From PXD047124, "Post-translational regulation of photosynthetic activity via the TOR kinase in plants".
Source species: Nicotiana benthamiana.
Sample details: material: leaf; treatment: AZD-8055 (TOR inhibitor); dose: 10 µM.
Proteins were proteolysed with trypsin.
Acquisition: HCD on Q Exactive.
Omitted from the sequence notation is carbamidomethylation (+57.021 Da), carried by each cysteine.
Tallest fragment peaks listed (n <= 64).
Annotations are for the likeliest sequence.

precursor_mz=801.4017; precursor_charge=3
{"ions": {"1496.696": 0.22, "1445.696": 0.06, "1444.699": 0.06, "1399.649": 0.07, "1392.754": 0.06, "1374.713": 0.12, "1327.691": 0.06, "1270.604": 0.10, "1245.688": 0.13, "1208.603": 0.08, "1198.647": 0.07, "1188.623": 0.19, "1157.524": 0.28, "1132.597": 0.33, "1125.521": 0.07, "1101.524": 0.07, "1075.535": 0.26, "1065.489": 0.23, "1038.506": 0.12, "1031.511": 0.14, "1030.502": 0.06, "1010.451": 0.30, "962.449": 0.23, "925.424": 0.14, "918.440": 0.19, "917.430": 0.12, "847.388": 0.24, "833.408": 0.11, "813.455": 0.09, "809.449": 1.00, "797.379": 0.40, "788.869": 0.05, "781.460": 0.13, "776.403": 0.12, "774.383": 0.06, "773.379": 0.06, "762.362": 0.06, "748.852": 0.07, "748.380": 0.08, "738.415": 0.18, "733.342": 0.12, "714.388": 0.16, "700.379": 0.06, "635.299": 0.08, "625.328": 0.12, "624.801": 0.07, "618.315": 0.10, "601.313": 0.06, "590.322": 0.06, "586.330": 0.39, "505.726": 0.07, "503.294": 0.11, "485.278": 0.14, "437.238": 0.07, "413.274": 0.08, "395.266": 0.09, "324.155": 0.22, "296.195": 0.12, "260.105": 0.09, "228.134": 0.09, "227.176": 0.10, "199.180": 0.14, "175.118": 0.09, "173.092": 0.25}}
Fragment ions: 503.294: y4 | 618.315: y5 +D | 733.342: y6 +D | 847.388: y7 +N | 1010.451: y8 +Y | 505.726: y8²⁺ | 1157.524: y9 +F | 1270.604: y10 +I | 1399.649: y11 +E | 1496.696: y12 +P | 748.852: y12²⁺ | 797.379: y13²⁺ +P | 625.328: b5 | 738.415: b6 +L | 809.449: b7 +A | 1132.597: b10 +PPE | 1245.688: b11 +I | 1392.754: b12 +F | 485.278: y4-H2O | 788.869: y13-NH3²⁺ | 781.460: a7 | 199.180: int LL-CO | 227.176: int LL | 324.155: int PPE | 395.266: int LLAP | 437.238: int PPEI
What it could be:
* [Acetyl]-SRPELLAPPEIFYNDDEARK (99%)
Elemental formula: C107H164N28O35 | Precursor mass error: -3.4 ppm | Share of listed intensity explained: 52% | Order taken from the database: S1-L5, E17-K20